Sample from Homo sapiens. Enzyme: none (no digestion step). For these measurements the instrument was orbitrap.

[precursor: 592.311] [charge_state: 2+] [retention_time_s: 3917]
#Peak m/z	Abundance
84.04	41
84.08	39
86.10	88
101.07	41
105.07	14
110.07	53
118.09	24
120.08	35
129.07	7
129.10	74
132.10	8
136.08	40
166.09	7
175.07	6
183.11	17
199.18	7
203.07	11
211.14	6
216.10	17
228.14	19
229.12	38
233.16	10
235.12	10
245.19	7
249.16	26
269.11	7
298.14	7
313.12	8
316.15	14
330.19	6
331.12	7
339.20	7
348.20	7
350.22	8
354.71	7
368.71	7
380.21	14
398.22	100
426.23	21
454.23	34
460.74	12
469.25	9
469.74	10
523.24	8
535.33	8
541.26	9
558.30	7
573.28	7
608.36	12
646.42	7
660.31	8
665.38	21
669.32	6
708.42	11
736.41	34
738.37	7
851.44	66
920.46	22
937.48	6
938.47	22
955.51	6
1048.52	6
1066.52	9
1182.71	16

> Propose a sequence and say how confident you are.
LFHPLGADSQV [confident]

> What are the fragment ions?
immonium Q-NH3	84.04
immonium L/I	86.10
immonium Q	101.07
immonium H	110.07
y1	118.09
immonium F	120.08
internal GA	129.07
internal DS-CO	175.07
internal DS	203.07
internal PL	211.14
internal SQ	216.10
y2-H2O	228.14
y2-NH3	229.12
a2	233.16
internal HP	235.12
y3-NH3	316.15
internal DSQ	331.12
internal PLGA	339.20
internal HPL	348.20
b7(2+)	368.71
b3-H2O	380.21
b3	398.22
b8(2+)	426.23
internal PLGAD	454.23
b9-H2O(2+)	460.74
b9(2+)	469.74
internal PLGADS	541.26
b5	608.36
b6	665.38
a7	708.42
b7	736.41
b8	851.44
b9-H2O	920.46
b9	938.47
b10-H2O	1048.52
b10	1066.52

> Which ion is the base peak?
At m/z 398.22 the ion is b3, which denotes the first 3 residues (LFH), charge 1+.

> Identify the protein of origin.
Solute carrier family 2, facilitated glucose transporter member 1 (SLC2A1, P11166), residues 482 to 492.